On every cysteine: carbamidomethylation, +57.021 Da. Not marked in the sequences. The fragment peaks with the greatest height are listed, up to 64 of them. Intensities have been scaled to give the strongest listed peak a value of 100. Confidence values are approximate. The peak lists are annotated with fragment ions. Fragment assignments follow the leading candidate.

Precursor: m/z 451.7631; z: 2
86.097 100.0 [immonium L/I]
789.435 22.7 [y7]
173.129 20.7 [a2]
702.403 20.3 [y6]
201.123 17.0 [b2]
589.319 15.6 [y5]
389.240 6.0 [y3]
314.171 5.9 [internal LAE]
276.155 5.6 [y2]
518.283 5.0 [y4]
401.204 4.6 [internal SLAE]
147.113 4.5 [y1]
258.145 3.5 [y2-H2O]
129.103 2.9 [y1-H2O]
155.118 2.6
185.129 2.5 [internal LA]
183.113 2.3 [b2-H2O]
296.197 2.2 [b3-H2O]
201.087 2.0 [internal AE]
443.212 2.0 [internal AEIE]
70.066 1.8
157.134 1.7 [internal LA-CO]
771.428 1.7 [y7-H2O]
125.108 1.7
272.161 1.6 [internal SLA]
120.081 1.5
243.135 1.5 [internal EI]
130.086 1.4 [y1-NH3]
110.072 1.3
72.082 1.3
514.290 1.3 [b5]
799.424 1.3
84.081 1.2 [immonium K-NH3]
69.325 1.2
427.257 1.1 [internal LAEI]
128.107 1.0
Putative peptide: LSLAEIEK
Reliability: 0.99
PTMs: none; Elemental formula: C40H71N9O14; Mass error: -0.4 ppm; Intensity explained: 95%; Bonds covered: 7 of 7; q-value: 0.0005; Protein match: Dihydrolipoyllysine-residue succinyltransferase component of 2-oxoglutarate dehydrogenase complex (odhB, A0ABX6EHD8); Position in protein: 318-325; Observed mass: 901.512 Da

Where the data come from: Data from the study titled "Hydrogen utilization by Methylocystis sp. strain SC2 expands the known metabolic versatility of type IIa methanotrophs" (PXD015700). The sample under study is from Methylocystis hydrogenophila. The study tests whether the type IIa methanotroph Methylocystis sp. strain SC2 can use hydrogen together with methane to raise biomass and protein yield. Cultures were grown at different CH4/O2 ratios with or without added H2, and their proteomes were compared by label-free proteomics. The peptides result from digestion with trypsin. Note that the instrument was Q Exactive.